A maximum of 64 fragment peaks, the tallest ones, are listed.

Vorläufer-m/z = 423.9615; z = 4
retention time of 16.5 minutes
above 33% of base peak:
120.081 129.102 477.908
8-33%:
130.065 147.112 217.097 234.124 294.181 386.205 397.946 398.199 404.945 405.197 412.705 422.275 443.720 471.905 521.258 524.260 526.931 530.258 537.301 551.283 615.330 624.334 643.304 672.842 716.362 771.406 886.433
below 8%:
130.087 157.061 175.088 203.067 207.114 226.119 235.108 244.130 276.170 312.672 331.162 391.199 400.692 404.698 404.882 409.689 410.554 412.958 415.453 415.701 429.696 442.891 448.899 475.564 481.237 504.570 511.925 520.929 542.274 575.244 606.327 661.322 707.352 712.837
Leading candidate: NFSDKSKDFSDKFK [very strong]
Modified residues: none
Calculated mass: 1691.8155 Da
Precursor error: +0.8 ppm
Matched intensity: 66%
Precursor neutral mass: 1691.817 Da
Order taken from the database: S6-K7
Fragment ions: imm. F 120.081, y1-H2O+ 129.102, y1-NH3+ 130.087, y1+ 147.112, int(SD) 203.067, int(FS-CO) 207.114, int(FS-H2O) 217.097, a2+ 234.124, int(FS) 235.108, int(DK) 244.130, y2-H2O+ 276.170, y2+ 294.181, y5++ 312.672, int(SDK) 331.162, y6++ 386.205, int(KDF) 391.199, y10+++ 410.554, y3+ 422.275, y7++ 443.720, y11+++ 448.899, y12+++ 477.908, y13+++ 526.931, y4+ 537.301, y9-H2O++ 542.274, y9++ 551.283, b5-NH3+ 575.244, y5-H2O+ 606.327, y10++ 615.330, y5+ 624.334, y11++ 672.842, y12-H2O++ 707.352, y12++ 716.362, y6+ 771.406, y7+ 886.433

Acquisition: The analysed material came from Akkermansia muciniphila ATCC BAA-835. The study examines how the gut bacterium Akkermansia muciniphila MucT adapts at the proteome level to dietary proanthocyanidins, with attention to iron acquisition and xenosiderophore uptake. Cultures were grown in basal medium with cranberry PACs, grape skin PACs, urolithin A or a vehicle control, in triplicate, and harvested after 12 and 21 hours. The proteins underwent trypsin digestion. MS2 spectra: HCD, acquired on Orbitrap Exploris 480.